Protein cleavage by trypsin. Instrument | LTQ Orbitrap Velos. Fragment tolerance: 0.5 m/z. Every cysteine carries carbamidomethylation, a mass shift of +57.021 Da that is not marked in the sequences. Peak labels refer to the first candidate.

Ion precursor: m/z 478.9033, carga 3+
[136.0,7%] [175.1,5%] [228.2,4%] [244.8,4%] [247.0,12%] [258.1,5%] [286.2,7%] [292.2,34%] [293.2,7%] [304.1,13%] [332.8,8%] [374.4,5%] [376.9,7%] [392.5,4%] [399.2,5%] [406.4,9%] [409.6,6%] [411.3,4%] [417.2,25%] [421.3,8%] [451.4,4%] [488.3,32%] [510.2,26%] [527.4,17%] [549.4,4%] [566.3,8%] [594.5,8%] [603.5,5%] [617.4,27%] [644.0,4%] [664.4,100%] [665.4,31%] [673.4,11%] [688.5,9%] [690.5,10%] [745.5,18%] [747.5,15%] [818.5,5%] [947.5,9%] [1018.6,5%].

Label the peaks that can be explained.
175.1: y1 +R; 304.1: y2 +E; 417.2: y3 +L; 488.3: y4 +A; 244.8: y4^2+; 617.4: y5 +E; 688.5: y6 +A; 745.5: y7 +G; 399.2: b5; 527.4: b7 +GA; 690.5: b8 +Y; 747.5: b9 +G; 374.4: b9^2+; 818.5: b10 +A; 947.5: b11 +E; 1018.6: b12 +A; 566.3: b13^2+ +L; 286.2: y2-18; 136.0: immonium Y

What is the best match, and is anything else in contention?
VGGNAGAYGAEALER (secure, 99%)

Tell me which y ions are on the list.
y1, y2, y3, y4, y5, y6 and y7.

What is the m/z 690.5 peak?
The ion at m/z 690.5 is b8, corresponding to the first 8 residues (VGGNAGAY), charge 1+.

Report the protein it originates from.
Hemoglobin subunit alpha-1/2 (P68240), residues 18 to 32; the same sequence is also encoded elsewhere (other genes: 5).